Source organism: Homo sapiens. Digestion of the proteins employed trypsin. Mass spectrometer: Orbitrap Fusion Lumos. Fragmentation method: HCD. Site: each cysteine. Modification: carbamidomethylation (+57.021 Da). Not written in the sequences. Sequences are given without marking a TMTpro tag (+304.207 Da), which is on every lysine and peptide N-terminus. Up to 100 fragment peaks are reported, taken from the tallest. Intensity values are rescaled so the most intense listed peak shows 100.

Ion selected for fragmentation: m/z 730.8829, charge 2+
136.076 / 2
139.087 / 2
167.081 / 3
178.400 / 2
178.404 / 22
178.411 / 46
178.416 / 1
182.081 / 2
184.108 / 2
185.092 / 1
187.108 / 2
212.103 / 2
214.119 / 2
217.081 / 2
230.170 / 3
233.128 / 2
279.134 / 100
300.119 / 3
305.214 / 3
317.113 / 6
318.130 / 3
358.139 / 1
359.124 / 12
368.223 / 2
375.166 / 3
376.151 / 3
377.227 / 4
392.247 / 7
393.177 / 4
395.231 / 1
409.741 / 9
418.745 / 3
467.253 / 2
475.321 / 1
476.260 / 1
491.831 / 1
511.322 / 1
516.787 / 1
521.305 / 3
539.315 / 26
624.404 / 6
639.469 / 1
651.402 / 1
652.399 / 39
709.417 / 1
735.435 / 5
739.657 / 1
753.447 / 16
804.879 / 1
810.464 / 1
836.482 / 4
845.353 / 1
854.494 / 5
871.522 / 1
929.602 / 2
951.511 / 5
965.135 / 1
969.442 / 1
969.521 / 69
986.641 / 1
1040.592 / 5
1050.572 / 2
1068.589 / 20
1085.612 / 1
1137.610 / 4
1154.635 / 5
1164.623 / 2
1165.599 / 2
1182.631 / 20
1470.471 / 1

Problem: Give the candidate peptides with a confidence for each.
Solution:
  SFITTDVNPY - 99%

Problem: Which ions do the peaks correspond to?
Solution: 136.076 is immonium Y, 182.081 is y1, 184.108 is internal NP-CO, 212.103 is internal NP, 214.119 is internal VN, 217.081 is internal TD, 279.134 is y2, 300.119 is internal TTD-H2O, 305.214 is tag ion, 318.130 is internal TTD, 375.166 is y3-H2O, 376.151 is y3-NH3, 392.247 is b1, 393.177 is y3, 511.322 is a2, 521.305 is b2-H2O, 539.315 is b2, 624.404 is a3, 652.399 is b3, 735.435 is b4-H2O, 753.447 is b4, 836.482 is b5-H2O, 854.494 is b5, 951.511 is b6-H2O, 969.521 is b6, 1040.592 is a7, 1050.572 is b7-H2O, 1068.589 is b7, 1154.635 is a8, 1164.623 is b8-H2O, 1165.599 is b8-NH3, 1182.631 is b8

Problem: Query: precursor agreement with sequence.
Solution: From the calculated m/z, 730.8833, an error of -0.5 ppm follows.

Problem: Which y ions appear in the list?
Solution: y1, y2 and y3.

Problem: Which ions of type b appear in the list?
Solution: b1, b2, b3, b4, b5, b6, b7 and b8.